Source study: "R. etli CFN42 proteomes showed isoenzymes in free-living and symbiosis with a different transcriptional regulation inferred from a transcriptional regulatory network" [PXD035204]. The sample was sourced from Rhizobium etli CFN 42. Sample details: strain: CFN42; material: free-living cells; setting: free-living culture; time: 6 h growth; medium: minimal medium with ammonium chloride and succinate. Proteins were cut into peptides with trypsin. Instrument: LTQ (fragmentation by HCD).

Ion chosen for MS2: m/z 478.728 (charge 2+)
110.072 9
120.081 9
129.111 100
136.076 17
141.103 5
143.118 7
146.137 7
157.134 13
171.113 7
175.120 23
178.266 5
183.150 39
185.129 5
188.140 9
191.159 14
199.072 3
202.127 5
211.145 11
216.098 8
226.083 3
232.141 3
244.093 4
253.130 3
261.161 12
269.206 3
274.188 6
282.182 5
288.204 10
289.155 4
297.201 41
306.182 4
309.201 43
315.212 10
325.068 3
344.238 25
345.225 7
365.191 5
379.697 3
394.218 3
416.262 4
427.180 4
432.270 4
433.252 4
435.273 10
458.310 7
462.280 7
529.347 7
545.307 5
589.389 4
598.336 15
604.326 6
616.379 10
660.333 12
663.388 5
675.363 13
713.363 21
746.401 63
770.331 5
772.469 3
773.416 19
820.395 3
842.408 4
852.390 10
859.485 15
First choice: NEDYFLR
Chance of being right: 99%
Chemical formula: C43H61N11O14 | Monoisotopic mass: 955.4399 Da | Explained intensity: 16% | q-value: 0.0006 | Protein match: Hydrocarbon oxigenase protein (mocD, Q2JZX9) | Location: 333-339 | Protein's organism: Rhizobium etli | Residues the ladder does not order: none
Fragment annotation: {"175.120": "y1+", "288.204": "y2+", "435.273": "y3+", "598.336": "y4+", "713.363": "y5+", "842.408": "y6+", "244.093": "b2+", "226.083": "b2-H2O+", "216.098": "a2+", "120.081": "immonium F", "136.076": "immonium Y"}